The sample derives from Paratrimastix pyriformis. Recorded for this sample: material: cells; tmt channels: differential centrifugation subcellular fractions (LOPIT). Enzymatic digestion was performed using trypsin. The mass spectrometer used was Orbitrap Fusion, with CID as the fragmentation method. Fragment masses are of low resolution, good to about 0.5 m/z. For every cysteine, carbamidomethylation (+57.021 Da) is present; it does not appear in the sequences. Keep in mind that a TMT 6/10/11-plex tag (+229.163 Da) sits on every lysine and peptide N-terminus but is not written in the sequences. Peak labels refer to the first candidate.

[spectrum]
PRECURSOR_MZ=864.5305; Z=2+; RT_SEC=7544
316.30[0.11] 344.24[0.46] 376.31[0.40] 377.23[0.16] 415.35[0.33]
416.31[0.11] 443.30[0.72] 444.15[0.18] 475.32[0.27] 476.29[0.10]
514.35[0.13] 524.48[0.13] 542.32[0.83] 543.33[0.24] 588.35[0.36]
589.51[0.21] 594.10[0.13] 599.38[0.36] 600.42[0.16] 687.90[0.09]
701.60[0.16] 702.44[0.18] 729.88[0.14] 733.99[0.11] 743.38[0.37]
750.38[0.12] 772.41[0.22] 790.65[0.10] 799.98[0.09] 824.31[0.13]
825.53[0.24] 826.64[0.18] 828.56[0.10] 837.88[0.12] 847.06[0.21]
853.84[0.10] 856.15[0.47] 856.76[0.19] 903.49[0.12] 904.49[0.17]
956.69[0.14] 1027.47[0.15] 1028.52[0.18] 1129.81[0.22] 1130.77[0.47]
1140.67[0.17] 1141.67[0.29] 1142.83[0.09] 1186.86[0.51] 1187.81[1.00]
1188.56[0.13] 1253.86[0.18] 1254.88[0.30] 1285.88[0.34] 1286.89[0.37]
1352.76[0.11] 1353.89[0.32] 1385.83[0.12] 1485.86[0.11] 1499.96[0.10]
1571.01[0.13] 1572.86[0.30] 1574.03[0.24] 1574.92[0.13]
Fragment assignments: 376.31 y1 +K | 475.32 y2 +V | 588.35 y3 +L | 701.60 y4 +I | 903.49 y6 +MA | 1129.81 y8 +PE | 1186.86 y9 +G | 594.10 y9(2+) | 1285.88 y10 +V | 344.24 b1 +N | 443.30 b2 +V | 542.32 b3 +V | 599.38 b4 +G | 825.53 b6 +PE | 1027.47 b8 +MA | 1140.67 b9 +I | 1253.86 b10 +L | 1352.76 b11 +V | 524.48 b3-H2O | 316.30 a1 | 415.35 a2 | 514.35 a3 | 444.15 b2 M+1 | 476.29 y2 M+1 | 543.33 b3 M+1 | 600.42 b4 M+1
Candidate: NVVGPEMAILVK
Posterior probability: 99%
Lower-ranked matches: nothing close
PTMs: only the fixed ones
Chemical formula: C73[13C]8H140N16[15N]2O20S
Theoretical neutral mass: 1727.0421 Da
Mass error: +2.5 ppm
Cleavages seen: 9 of 11
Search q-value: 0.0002
Protein's organism: Paratrimastix pyriformis
Measured neutral mass: 1727.046 Da
Order not fixed by the main ion series: P5-E6, M7-A8